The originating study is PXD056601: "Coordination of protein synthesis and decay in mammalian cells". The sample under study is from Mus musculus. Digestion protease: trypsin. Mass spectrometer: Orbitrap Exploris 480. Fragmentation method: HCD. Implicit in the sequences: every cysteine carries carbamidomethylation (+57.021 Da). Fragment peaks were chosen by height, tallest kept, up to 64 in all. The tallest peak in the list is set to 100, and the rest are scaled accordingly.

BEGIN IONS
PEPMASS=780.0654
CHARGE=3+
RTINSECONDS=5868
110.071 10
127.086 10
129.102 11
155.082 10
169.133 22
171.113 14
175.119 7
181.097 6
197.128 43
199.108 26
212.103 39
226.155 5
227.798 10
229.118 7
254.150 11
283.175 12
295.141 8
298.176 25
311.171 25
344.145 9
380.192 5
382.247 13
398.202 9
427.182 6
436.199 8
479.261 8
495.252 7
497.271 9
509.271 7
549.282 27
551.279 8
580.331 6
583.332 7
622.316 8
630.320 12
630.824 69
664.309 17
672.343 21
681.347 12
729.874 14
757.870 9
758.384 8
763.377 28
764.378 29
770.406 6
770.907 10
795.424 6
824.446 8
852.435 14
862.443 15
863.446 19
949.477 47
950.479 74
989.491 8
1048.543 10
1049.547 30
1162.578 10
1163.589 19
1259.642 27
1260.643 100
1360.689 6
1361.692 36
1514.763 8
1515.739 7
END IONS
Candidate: GPKVDIDVPDVDVHGPDWHLK
Confidence: probable
Monoisotopic mass: 2337.1753 Da | Mass error: -0.4 ppm | Share of listed intensity explained: 17% | Bond coverage: 9 of 20 | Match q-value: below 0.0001 | Protein match: AHNAK nucleoprotein (Ahnak, E9Q616) | Taxon: Mus musculus | Measured neutral mass: 2337.174 Da | Order not shown by the fragments: G1-P2, I6-V8, P9-V13, P16-D17, W18-K21
Annotated peaks:
mz,ion
583.33,y4
795.42,y6
852.44,y7
989.49,y8
495.25,y8++
1514.76,y13
757.87,y13++
155.08,b2
283.18,b3
382.25,b4
497.27,b5
824.45,b8
129.10,y1-H2O
681.35,y5-NH3
479.26,b5-H2O
763.38,b15-H2O++
127.09,a2
110.07,immonium H
Further peaks fit a co-eluting peptide: VPTPNVSVVDLTCR, 2+, precursor 778.91. Ions: y1 175.12, b2 197.13, b3 298.18, y3 436.20, b5 509.27, y4 549.28, y5 664.31, y7 862.44, y8 949.48, y9 1048.54, y11 1259.64, y12 1360.69